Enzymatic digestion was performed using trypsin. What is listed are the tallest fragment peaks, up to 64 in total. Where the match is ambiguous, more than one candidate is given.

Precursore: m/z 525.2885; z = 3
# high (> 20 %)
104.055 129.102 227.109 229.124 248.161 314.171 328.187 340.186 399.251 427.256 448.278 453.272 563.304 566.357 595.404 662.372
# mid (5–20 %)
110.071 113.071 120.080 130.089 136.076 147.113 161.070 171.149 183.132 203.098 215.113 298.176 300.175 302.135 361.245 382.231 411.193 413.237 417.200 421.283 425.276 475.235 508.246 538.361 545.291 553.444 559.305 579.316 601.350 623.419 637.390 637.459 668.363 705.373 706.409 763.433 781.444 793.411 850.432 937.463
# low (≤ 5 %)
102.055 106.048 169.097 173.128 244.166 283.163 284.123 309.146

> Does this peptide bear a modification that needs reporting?
Nope.

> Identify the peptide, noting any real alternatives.
IPELLASGMVDSLTK (confident, 99%)

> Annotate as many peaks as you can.
  147.113 y1
  248.161 y2
  361.245 y3
  448.278 y4
  563.304 y5
  662.372 y6
  793.411 y7
  850.432 y8
  937.463 y9
  340.186 b3
  453.272 b4
  566.357 b5
  637.390 b6
  781.444 b8
  129.102 y1-H2O
  545.291 y5-H2O
  706.409 b7-H2O
  763.433 b8-H2O
  425.276 a4
  538.361 a5
  284.123 int(VDS-H2O)
  302.135 int(VDS)
  417.200 int(DSLT)
  427.256 int(ELLA)
  102.055 immonium E
  104.055 immonium M

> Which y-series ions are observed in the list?
y1, y2, y3, y4, y5, y6, y7, y8 and y9.

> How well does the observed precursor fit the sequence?
The error is +0.2 ppm relative to the theoretical m/z of 525.2884.